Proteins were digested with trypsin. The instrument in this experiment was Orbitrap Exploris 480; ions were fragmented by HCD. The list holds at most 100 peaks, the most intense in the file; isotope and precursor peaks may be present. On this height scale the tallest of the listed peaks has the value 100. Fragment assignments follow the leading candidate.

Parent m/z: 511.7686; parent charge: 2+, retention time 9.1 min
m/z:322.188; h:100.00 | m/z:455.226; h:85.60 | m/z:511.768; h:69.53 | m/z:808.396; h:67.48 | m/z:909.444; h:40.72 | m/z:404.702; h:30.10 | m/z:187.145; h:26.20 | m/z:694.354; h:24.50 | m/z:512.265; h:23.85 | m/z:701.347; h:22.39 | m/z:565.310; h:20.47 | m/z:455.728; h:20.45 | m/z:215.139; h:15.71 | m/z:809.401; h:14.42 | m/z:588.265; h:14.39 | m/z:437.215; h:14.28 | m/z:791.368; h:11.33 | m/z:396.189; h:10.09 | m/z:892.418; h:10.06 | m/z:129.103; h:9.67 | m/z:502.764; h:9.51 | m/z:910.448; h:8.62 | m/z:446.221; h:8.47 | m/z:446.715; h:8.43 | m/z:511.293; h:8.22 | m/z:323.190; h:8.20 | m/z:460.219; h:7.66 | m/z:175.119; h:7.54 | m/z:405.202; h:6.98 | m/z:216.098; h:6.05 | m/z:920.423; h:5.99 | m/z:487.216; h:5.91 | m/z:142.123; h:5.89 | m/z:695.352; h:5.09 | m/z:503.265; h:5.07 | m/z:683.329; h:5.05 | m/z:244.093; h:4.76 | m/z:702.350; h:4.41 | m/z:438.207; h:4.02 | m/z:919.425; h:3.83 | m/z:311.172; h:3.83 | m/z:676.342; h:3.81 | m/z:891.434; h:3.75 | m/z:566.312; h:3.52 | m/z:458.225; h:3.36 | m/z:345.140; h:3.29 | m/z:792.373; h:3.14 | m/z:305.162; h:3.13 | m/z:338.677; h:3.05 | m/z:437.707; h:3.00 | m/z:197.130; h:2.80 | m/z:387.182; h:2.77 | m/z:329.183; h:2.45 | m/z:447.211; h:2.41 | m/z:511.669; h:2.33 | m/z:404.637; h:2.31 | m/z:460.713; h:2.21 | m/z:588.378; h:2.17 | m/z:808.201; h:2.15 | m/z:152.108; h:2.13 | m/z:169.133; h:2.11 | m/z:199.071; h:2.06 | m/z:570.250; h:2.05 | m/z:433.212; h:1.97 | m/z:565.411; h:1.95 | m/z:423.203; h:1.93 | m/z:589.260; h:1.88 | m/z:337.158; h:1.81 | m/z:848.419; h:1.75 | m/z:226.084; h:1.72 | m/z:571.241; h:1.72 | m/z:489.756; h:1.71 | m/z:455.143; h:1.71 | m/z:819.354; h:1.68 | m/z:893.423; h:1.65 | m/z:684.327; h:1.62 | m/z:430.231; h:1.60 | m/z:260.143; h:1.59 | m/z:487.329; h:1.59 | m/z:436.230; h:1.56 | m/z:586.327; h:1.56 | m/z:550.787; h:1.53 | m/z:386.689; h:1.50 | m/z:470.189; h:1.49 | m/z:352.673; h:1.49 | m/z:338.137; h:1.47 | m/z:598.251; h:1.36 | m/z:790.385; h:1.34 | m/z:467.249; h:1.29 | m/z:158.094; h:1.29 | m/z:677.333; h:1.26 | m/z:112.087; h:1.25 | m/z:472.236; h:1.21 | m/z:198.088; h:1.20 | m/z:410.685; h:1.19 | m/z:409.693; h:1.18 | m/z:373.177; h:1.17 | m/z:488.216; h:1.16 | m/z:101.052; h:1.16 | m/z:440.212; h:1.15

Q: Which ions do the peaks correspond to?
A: 175.119 [y1], 322.188 [y2], 437.215 [y3], 565.310 [y4], 694.354 [y5], 808.396 [y6], 404.702 [y6^2+], 909.444 [y7], 455.226 [y7^2+], 215.139 [b2], 329.183 [b3], 458.225 [b4], 701.347 [b6], 848.419 [b7], 158.094 [y1-NH3], 305.162 [y2-NH3], 676.342 [y5-H2O], 677.333 [y5-NH3], 338.677 [y5-H2O^2+], 790.385 [y6-H2O], 791.368 [y6-NH3], 396.189 [y6-NH3^2+], 891.434 [y7-H2O], 892.418 [y7-NH3], 446.221 [y7-H2O^2+], 446.715 [y7-NH3^2+], 197.130 [b2-H2O], 311.172 [b3-H2O], 440.212 [b4-H2O], 187.145 [a2], 430.231 [a4], 502.764 [precursor-H2O^2+], 511.768 [precursor^2+], 198.088 [internal TN-H2O], 216.098 [internal TN], 226.084 [internal NE-H2O], 244.093 [internal NE], 345.140 [internal TNE], 487.216 [internal NEKD], 112.087 [immonium R-NH3], 323.190 [y2 isotope], 405.202 [y6^2+ isotope], 455.728 [y7^2+ isotope], 488.216 [internal NEKD isotope], 503.265 [precursor-H2O^2+ isotope], 512.265 [precursor^2+ isotope], 566.312 [y4 isotope], 695.352 [y5 isotope], 702.350 [b6 isotope], 792.373 [y6-NH3 isotope], 809.401 [y6 isotope], 893.423 [y7-NH3 isotope], 910.448 [y7 isotope]

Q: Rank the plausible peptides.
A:
1. ITNEKDFR 0.99

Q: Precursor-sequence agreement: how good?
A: Against the calculated m/z of 511.7669, the error is +3.3 ppm.

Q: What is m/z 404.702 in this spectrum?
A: What appears at m/z 404.702 is y6^2+, namely the last 6 residues (NEKDFR), charge 2+.

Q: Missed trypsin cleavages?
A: 1, namely after K5.

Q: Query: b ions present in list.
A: b2, b3, b4, b6 and b7.